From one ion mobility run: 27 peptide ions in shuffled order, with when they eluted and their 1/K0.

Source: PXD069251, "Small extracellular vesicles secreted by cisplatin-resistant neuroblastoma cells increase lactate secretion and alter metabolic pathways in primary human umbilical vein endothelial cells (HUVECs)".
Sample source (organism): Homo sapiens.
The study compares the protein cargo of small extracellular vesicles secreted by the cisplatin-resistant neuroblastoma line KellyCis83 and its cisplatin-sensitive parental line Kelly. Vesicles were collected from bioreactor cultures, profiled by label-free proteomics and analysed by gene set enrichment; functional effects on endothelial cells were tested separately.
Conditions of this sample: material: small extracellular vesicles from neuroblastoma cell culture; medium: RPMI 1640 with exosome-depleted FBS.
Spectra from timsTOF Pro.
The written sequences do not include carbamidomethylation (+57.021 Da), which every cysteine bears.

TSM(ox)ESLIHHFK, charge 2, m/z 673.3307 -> 1/K0 0.983, RT 14.5 min
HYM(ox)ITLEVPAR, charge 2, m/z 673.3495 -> 1/K0 0.963, RT 27.2 min
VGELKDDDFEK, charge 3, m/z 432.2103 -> 1/K0 0.751, RT 16.5 min
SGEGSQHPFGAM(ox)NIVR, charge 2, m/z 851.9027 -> 1/K0 1.070, RT 18.3 min
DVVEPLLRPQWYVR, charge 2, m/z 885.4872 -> 1/K0 1.107, RT 42.1 min
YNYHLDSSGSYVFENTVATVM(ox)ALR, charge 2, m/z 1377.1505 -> 1/K0 1.326, RT 47.8 min
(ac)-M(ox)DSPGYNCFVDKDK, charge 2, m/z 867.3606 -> 1/K0 1.081, RT 23.9 min
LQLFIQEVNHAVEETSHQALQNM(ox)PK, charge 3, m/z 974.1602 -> 1/K0 1.182, RT 42.8 min
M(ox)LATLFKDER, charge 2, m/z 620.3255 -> 1/K0 0.964, RT 22.1 min
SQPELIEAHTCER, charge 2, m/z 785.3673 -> 1/K0 1.053, RT 15.6 min
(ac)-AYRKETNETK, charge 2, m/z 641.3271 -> 1/K0 0.957, RT 16.3 min
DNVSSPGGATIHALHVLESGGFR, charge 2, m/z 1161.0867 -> 1/K0 1.273, RT 40.9 min
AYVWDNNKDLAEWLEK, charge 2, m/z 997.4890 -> 1/K0 1.172, RT 43.2 min
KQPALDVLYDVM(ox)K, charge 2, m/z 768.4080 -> 1/K0 1.036, RT 31.6 min
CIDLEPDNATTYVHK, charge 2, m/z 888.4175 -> 1/K0 1.126, RT 26.0 min
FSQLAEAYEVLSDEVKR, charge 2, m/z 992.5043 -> 1/K0 1.274, RT 44.9 min
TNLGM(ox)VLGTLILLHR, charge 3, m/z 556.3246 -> 1/K0 0.863, RT 52.6 min
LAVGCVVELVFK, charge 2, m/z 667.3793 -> 1/K0 0.982, RT 52.5 min
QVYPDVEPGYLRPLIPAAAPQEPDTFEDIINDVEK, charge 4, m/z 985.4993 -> 1/K0 1.085, RT 56.5 min
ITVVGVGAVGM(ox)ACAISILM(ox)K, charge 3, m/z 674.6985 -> 1/K0 0.983, RT 47.0 min
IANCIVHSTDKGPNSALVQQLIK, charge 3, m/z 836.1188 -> 1/K0 0.996, RT 32.5 min
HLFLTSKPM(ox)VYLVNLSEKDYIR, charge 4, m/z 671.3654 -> 1/K0 0.975, RT 38.0 min
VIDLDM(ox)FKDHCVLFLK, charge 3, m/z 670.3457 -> 1/K0 0.950, RT 41.8 min
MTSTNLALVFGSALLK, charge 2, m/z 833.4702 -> 1/K0 1.108, RT 55.5 min
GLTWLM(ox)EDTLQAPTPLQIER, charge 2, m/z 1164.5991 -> 1/K0 1.242, RT 50.1 min
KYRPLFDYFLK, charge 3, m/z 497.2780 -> 1/K0 0.842, RT 37.0 min
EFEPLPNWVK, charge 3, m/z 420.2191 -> 1/K0 0.744, RT 34.0 min